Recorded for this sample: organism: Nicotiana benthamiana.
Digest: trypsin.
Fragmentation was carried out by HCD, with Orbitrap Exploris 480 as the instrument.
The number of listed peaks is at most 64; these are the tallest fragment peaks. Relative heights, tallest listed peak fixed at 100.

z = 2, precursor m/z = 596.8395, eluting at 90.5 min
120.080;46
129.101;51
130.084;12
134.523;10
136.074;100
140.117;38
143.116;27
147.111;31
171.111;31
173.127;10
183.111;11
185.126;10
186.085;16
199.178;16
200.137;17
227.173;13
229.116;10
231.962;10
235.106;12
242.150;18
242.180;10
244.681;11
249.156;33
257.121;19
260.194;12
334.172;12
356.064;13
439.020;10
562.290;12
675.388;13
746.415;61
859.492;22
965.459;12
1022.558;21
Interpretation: VAYIALQTWK (high)
Theoretical neutral mass: 1191.6652 Da | Bonds covered: 5 of 9 | Precursor neutral mass: 1191.664 Da
Identified fragments:
120.080;46 "unassigned"
129.101;51 "y1-18"
130.084;12 "y1-17"
134.523;10 "unassigned"
136.074;100 "Imm-Y"
140.117;38 "unassigned"
143.116;27 "a2"
147.111;31 "y1"
171.111;31 "b2"
173.127;10 "unassigned"
183.111;11 "unassigned"
185.126;10 "int. IA"
186.085;16 "unassigned"
199.178;16 "unassigned"
200.137;17 "unassigned"
227.173;13 "unassigned"
229.116;10 "unassigned"
231.962;10 "unassigned"
235.106;12 "int. AY"
242.150;18 "int. LQ"
242.180;10 "unassigned"
244.681;11 "unassigned"
249.156;33 "unassigned"
257.121;19 "unassigned"
260.194;12 "unassigned"
334.172;12 "b3"
356.064;13 "unassigned"
439.020;10 "unassigned"
562.290;12 "y4"
675.388;13 "unassigned"
746.415;61 "y6"
859.492;22 "y7"
965.459;12 "unassigned"
1022.558;21 "y8"